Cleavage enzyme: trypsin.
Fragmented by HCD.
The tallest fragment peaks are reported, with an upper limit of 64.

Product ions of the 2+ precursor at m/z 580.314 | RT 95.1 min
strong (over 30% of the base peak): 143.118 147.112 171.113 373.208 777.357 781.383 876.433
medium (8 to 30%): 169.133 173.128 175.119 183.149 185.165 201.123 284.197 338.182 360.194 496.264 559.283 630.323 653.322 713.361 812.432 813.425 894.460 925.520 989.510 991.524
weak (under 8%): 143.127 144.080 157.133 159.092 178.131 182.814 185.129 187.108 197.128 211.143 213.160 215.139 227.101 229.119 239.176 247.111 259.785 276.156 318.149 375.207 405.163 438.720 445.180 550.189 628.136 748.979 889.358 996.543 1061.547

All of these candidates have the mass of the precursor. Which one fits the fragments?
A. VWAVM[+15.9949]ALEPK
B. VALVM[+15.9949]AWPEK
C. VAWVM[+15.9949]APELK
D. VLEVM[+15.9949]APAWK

Selected: B, VALVM[+15.9949]AWPEK. The matched b and y ions number 2 for A, 11 for B, 3 for C and 2 for D.

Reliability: 99%
Annotated peaks: {"143.12": "a2+", "147.11": "y1+", "157.13": "int(AL-CO)", "159.09": "imm. W", "171.11": "b2+", "185.13": "int(AL)", "185.17": "int(LV-CO)", "213.16": "int(LV)", "227.10": "int(PE)", "247.11": "int(VM[+15.9949])", "276.16": "y2+", "284.20": "b3+", "318.15": "int(VM[+15.9949]A)", "360.19": "int(LVM[+15.9949])", "373.21": "y3+", "438.72": "y7++", "559.28": "y4+", "630.32": "y5+", "713.36": "y6-CH4SO+", "777.36": "y6+", "812.43": "y7-CH4SO+", "876.43": "y7+", "989.51": "y8+"}